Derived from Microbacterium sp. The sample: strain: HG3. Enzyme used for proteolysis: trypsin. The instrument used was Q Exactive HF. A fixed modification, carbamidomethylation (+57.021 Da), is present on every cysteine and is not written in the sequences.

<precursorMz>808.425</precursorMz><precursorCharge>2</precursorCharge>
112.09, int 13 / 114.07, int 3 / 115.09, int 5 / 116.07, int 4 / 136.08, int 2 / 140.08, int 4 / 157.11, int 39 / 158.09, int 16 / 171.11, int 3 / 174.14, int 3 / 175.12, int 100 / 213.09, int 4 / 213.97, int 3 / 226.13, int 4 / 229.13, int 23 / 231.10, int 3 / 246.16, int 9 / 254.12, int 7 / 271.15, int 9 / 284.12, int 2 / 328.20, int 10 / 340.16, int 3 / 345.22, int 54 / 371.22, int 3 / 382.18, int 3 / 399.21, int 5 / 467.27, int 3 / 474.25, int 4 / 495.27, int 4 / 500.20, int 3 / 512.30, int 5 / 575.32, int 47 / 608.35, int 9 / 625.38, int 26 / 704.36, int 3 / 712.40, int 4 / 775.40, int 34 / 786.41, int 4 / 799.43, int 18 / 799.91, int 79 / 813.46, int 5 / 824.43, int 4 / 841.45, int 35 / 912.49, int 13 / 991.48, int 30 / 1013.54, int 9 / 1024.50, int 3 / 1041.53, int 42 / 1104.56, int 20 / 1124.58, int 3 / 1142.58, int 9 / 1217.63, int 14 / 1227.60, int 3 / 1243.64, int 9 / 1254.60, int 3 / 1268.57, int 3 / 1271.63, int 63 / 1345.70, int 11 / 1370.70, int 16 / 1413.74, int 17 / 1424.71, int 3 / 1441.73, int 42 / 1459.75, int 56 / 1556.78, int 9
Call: RNQLISEAETEVAR
Posterior probability: 0.99
Mods: none
Matched intensity: 94%
Bond coverage: 13 of 13
Observed mass: 1614.835 Da
Matched peaks:
112.09, int 13 (Imm-R-NH3) / 114.07, int 3 (n/a) / 115.09, int 5 (n/a) / 116.07, int 4 (n/a) / 136.08, int 2 (n/a) / 140.08, int 4 (n/a) / 157.11, int 39 (y1-H2O) / 158.09, int 16 (y1-NH3) / 171.11, int 3 (int(VA)) / 174.14, int 3 (n/a) / 175.12, int 100 (y1) / 213.09, int 4 (int(ET-H2O)) / 213.97, int 3 (n/a) / 226.13, int 4 (n/a) / 229.13, int 23 (y2-NH3) / 231.10, int 3 (int(ET)) / 246.16, int 9 (y2) / 254.12, int 7 (b2-NH3) / 271.15, int 9 (b2) / 284.12, int 2 (n/a) / 328.20, int 10 (y3-NH3) / 340.16, int 3 (n/a) / 345.22, int 54 (y3) / 371.22, int 3 (a3) / 382.18, int 3 (b3-NH3) / 399.21, int 5 (b3) / 467.27, int 3 (n/a) / 474.25, int 4 (n/a) / 495.27, int 4 (b4-NH3) / 500.20, int 3 (n/a) / 512.30, int 5 (b4) / 575.32, int 47 (y5) / 608.35, int 9 (b5-NH3) / 625.38, int 26 (b5) / 704.36, int 3 (y6) / 712.40, int 4 (b6) / 775.40, int 34 (y7) / 786.41, int 4 (n/a) / 799.43, int 18 (parent-H2O^2) / 799.91, int 79 (parent-NH3^2) / 813.46, int 5 (a7) / 824.43, int 4 (b7-NH3) / 841.45, int 35 (b7) / 912.49, int 13 (b8) / 991.48, int 30 (y9) / 1013.54, int 9 (a9) / 1024.50, int 3 (b9-NH3) / 1041.53, int 42 (b9) / 1104.56, int 20 (y10) / 1124.58, int 3 (b10-H2O) / 1142.58, int 9 (b10) / 1217.63, int 14 (y11) / 1227.60, int 3 (n/a) / 1243.64, int 9 (a11) / 1254.60, int 3 (b11-NH3) / 1268.57, int 3 (n/a) / 1271.63, int 63 (b11) / 1345.70, int 11 (y12) / 1370.70, int 16 (b12) / 1413.74, int 17 (a13) / 1424.71, int 3 (b13-NH3) / 1441.73, int 42 (b13) / 1459.75, int 56 (y13) / 1556.78, int 9 (n/a)